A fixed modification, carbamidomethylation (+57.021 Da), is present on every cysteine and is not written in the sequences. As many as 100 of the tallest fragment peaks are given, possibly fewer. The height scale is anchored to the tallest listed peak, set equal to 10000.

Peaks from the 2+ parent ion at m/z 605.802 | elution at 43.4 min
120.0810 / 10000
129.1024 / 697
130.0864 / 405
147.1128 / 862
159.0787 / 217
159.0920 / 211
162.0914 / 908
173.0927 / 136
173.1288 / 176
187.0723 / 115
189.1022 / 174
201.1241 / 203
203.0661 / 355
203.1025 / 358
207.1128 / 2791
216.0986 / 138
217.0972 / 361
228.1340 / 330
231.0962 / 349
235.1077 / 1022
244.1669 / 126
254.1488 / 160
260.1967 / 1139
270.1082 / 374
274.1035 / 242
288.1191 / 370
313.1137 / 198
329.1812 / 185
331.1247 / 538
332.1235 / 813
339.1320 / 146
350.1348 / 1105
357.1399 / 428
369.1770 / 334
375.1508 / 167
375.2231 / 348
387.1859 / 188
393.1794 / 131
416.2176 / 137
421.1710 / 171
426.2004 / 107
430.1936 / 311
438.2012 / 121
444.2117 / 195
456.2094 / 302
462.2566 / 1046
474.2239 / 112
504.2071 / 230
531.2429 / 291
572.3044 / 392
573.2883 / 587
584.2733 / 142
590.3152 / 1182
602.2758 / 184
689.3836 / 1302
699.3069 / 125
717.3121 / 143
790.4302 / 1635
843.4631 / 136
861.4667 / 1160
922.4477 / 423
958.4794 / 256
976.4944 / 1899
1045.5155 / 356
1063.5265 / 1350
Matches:
1. FSDATVQSDIK | 0.99
Elemental formula: C52H83N13O20
Share of listed intensity explained: 87%
Residues whose order the peaks leave open: none
Marked peaks: 120.0810 -> imm F; 129.1024 -> y1-H2O+; 130.0864 -> y1-NH3+; 147.1128 -> y1+; 173.0927 -> int. AT; 173.1288 -> int. TV-CO; 187.0723 -> int. DA; 201.1241 -> int. TV; 203.0661 -> int. SD; 207.1128 -> a2+; 216.0986 -> int. QS; 217.0972 -> b2-H2O+; 228.1340 -> int. VQ; 235.1077 -> b2+; 260.1967 -> y2+; 270.1082 -> int. DAT-H2O; 274.1035 -> int. SDA; 288.1191 -> int. DAT; 313.1137 -> int. QSD-H2O; 329.1812 -> int. TVQ; 331.1247 -> int. QSD; 332.1235 -> b3-H2O+; 350.1348 -> b3+; 375.1508 -> int. SDAT; 375.2231 -> y3+; 387.1859 -> int. DATV; 393.1794 -> a4+; 421.1710 -> b4+; 430.1936 -> int. VQSD; 444.2117 -> int. QSDI; 462.2566 -> y4+; 504.2071 -> b5-H2O+; 572.3044 -> y5-H2O+; 573.2883 -> y5-NH3+; 590.3152 -> y5+; 689.3836 -> y6+; 790.4302 -> y7+; 843.4631 -> y8-H2O+; 861.4667 -> y8+; 958.4794 -> y9-H2O+; 976.4944 -> y9+; 1045.5155 -> y10-H2O+; 1063.5265 -> y10+

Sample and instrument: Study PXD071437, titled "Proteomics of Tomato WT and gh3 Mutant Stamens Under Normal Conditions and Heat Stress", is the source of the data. Sample from Solanum lycopersicum. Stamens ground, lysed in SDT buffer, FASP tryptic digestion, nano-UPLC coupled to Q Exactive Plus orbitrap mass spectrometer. Recorded for this sample: strain: Micro-Tom; material: stamens from 10 mm floral buds. Digestion of the proteins employed trypsin.